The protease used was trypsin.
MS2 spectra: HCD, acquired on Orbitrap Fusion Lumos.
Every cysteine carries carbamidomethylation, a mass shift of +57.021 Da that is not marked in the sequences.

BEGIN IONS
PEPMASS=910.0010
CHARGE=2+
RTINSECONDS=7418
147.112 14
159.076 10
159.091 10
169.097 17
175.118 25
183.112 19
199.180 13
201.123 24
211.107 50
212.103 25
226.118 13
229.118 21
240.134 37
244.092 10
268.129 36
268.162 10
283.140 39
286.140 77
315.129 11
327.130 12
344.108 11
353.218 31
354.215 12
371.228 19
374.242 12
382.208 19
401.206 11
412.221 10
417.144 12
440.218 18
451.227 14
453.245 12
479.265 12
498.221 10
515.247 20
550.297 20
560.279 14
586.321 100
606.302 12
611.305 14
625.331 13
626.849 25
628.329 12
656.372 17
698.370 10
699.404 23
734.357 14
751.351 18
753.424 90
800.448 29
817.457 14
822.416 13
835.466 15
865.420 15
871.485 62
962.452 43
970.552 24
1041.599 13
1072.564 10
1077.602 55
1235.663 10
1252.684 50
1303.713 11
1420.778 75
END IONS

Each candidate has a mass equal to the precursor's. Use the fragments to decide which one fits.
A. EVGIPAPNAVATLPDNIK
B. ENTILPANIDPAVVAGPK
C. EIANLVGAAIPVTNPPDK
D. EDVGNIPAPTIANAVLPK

A, sequence EVGIPAPNAVATLPDNIK. Series b and y, matched ions: 13 for A, 2 for B, 2 for C and 1 for D.

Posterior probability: 0.99
Annotated peaks:
147.112  y1+
169.097  int PA
201.123  a2+
211.107  b2-H2O+
212.103  int PN
229.118  b2+
268.129  b3-H2O+
283.140  int APN
286.140  b3+
327.130  int PDN
374.242  y3+
382.208  int PNAV
451.227  int PAPNA
453.245  int PNAVA
550.297  int PAPNAV
586.321  y5+
626.849  y12++
699.404  y6+
800.448  y7+
871.485  y8+
970.552  y9+
1041.599  y10+
1235.663  y12-NH3+
1252.684  y12+
1420.778  y14+